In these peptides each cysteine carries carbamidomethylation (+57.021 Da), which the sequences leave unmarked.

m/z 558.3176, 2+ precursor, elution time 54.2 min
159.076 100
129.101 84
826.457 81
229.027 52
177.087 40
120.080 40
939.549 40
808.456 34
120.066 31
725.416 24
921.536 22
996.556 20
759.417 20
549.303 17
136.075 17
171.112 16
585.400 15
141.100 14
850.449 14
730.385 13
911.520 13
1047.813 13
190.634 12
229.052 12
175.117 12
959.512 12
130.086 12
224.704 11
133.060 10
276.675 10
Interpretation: KPLLESGTLGT [0.90]
Mods: none
Formula: C49H86N12O17
Calculated mass: 1114.6234 Da
Precursor error: -2.5 ppm
Share of listed intensity explained: 52%
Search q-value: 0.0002
Taxon: Homo sapiens
Order taken from the database: K1-G7
Peak annotations: 120.066 (y1), 159.076 (y2-H2O), 171.112 (int LG), 177.087 (y2), 549.303 (precursor-H2O++), 725.416 (b7), 808.456 (b8-H2O), 826.457 (b8), 921.536 (b9-H2O), 939.549 (b9), 996.556 (b10)

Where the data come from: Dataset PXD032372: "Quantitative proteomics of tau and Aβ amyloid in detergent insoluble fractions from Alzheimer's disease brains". Sample source (organism): Homo sapiens. Digestion protease: Lys-N. Measured on Orbitrap Eclipse (HCD).